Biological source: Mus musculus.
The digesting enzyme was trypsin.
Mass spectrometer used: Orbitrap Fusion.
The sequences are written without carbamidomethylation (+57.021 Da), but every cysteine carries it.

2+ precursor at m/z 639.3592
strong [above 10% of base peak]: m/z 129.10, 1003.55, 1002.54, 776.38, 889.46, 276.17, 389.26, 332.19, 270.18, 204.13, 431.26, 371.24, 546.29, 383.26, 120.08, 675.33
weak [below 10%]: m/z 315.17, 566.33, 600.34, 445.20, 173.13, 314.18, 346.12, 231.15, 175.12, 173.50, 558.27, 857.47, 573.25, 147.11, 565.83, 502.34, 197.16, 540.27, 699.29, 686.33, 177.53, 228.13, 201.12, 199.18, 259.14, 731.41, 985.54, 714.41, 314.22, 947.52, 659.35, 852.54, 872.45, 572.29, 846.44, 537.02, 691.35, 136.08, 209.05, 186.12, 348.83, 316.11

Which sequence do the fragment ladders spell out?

The precursor has m/z 639.3592 and charge 2+, which gives a neutral mass of 1276.704 Da.

y series, read from the C-terminus, beginning at water plus a proton (19.018):
y1 147.11: +128.09 = K
y2 204.13: +57.02 = G
y3 332.19: +128.06 = Q
y4 431.26: +99.07 = V
y5 546.29: +115.03 = D
y6 675.33: +129.04 = E
y7 776.38: +101.05 = T
y8 889.46: +113.08 = L/I
y9 1002.54: +113.08 = L/I
From the final y ion to the whole peptide (MH+): 275.17 = a gap that may be F + K (this step gives no order)

b-ion ladder, read starting at the N-terminus, from a single proton (1.007):
b2 276.17: +275.16 = a gap that may be F + K (this step gives no order)
b3 389.26: +113.09 = L/I
b4 502.34: +113.08 = L/I

Combined: [275.16]LLTEDVQGK. These steps give only the mass of each gap. Mass does not tell L from I, so L stands for either.

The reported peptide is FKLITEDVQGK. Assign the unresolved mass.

FK accounts for the 275.16 gap (calc. 275.163).
Calculated mass 1276.703 Da; observed 1276.704 Da.

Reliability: 0.99
What each peak is: immonium F = 120.08 | y1-H2O+ = 129.10 | y1+ = 147.11 | y2-H2O+ = 186.12 | y2+ = 204.13 | internal-VQ = 228.13 | b2-NH3+ = 259.14 | b2+ = 276.17 | y3-H2O+ = 314.18 | y3-NH3+ = 315.17 | y3+ = 332.19 | internal-TED = 346.12 | b3-H2O+ = 371.24 | b3+ = 389.26 | y4+ = 431.26 | internal-TEDV = 445.20 | b4+ = 502.34 | y5+ = 546.29 | y10++ = 565.83 | y6+ = 675.33 | b6-H2O+ = 714.41 | y7+ = 776.38 | y8-NH3+ = 872.45 | y8+ = 889.46 | y9-NH3+ = 985.54 | y9+ = 1002.54 | y9+ iso1 = 1003.55